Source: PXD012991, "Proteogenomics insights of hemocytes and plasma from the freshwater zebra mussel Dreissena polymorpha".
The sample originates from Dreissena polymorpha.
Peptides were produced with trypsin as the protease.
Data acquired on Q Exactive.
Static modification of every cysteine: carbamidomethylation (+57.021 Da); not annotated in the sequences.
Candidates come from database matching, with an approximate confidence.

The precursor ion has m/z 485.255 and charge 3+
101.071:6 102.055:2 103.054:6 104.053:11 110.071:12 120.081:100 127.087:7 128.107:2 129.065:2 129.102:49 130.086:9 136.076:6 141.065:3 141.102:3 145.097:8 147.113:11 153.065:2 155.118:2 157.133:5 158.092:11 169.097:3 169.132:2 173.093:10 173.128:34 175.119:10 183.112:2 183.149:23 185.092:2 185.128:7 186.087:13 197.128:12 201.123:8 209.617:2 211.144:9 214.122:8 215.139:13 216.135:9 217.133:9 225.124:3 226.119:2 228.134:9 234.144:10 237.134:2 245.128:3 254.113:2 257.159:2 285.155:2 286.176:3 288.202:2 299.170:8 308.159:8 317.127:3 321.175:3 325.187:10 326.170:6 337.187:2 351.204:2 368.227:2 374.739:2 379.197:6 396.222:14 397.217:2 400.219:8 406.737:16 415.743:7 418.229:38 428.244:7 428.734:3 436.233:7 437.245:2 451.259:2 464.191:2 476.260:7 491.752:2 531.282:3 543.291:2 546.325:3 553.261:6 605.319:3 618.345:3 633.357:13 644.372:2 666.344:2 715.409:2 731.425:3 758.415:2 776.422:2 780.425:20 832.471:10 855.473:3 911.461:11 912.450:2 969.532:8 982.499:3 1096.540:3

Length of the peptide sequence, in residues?
The peptide has 13 residues.

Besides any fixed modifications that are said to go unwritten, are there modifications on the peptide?
None.

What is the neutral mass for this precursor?
Take the m/z, subtract 1.00728, multiply what remains by 3, and you get 1452.743 Da.

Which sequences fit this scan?
FPLNAMFSKPSSK (prob. 0.99)

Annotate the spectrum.
120.081 -> imm. F | 129.102 -> y1-H2O | 418.229 -> y4 | 780.425 -> y7 | 396.222 -> PLNA internal | 633.357 -> y6 | 911.461 -> y8 | 104.053 -> imm. M | 147.113 -> y1 | 325.187 -> PLN internal | 234.144 -> y2 | 130.086 -> y1-NH3 | 217.133 -> a2 | 216.135 -> y2-H2O | 400.219 -> y4-H2O | 299.170 -> LNA internal | 436.233 -> y12+++ | 317.127 -> NAM internal | 321.175 -> y3 | 982.499 -> y9 | 546.325 -> y5 | 1096.540 -> y10 | 245.128 -> b2 | 605.319 -> y11++ | 209.617 -> y4++ | 543.291 -> b5 | 491.752 -> y9++